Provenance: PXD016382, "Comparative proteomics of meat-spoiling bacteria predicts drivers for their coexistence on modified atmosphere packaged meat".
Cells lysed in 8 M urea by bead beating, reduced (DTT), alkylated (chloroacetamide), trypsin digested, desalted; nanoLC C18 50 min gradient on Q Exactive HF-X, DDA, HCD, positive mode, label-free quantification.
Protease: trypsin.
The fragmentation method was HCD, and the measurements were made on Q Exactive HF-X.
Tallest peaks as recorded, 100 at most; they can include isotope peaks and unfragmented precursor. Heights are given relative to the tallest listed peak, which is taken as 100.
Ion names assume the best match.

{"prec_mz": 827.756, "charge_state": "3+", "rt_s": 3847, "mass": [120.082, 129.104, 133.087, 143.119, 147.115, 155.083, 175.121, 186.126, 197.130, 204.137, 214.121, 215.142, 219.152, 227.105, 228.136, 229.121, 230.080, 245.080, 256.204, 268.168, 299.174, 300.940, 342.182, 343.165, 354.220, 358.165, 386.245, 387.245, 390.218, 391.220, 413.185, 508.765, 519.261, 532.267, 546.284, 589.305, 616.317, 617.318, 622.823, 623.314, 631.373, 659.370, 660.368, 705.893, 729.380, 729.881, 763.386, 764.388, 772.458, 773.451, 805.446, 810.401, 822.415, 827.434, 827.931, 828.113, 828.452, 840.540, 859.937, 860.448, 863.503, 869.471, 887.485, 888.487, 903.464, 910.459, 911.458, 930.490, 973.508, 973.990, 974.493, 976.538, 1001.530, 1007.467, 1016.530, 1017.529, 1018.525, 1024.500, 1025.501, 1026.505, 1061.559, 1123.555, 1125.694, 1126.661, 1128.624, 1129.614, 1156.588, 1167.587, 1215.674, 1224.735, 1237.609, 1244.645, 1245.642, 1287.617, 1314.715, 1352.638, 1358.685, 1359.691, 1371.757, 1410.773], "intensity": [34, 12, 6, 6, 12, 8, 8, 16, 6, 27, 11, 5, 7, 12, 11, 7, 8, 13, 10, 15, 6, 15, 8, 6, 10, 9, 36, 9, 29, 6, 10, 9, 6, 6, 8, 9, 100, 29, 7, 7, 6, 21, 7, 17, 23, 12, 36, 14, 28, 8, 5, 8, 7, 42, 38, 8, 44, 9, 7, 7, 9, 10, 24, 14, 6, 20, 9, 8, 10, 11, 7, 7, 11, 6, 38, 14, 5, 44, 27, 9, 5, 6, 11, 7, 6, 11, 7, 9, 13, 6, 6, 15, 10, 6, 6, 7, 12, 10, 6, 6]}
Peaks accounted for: 147.115 = y1 +K; 204.137 = y2 +G; 390.218 = y3 +W; 519.261 = y4 +E; 616.317 = y5 +P; 763.386 = y6 +F; 910.459 = y7 +F; 1024.500 = y8 +N; 1237.609 = y10 +NV; 1352.638 = y11 +D; 1167.587 = y19++; 546.284 = b4; 659.370 = b5 +I; 772.458 = b6 +L; 887.485 = b7 +D; 1016.530 = b8 +E; 508.765 = b8++; 1129.614 = b9 +L; 1244.645 = b10 +D; 622.823 = b10++; 1358.685 = b11 +N; 729.380 = b12++ +V; 859.937 = b14++ +NF; 129.104 = y1-H2O; 186.126 = y2-H2O; 1007.467 = y8-NH3; 869.471 = b7-H2O; 631.373 = a5; 214.121 = int(NV); 227.105 = int(PE); 228.136 = int(NI); 229.121 = int(LD); 230.080 = int(DN); 245.080 = int(DE); 343.165 = int(LDN); 358.165 = int(LDE); 413.185 = int(PEW); 120.082 = immonium F; 391.220 = y3 isotope; 617.318 = y5 isotope; 660.368 = b5 isotope; 729.881 = b12++ isotope; 764.388 = y6 isotope; 888.487 = b7 isotope; 911.458 = y7 isotope; 1017.529 = b8 isotope; 1018.525 = b8 2nd isotope; 1025.501 = y8 isotope; 1026.505 = y8 2nd isotope; 1245.642 = b10 isotope; 1359.691 = b11 isotope
Top hit: FRQNILDELDNVNFFPEWGK (confidence 99%)
Mods: none
Elemental formula: C115H165N29O33
Calculated monoisotopic mass: 2480.2125 Da
Matched intensity: 61%
Bonds covered: 17 of 19
Protein match: Isoleucine--tRNA ligase (ileS, A0AB35FYW9)
Position in protein: 421-440
Organism: Leuconostoc gelidum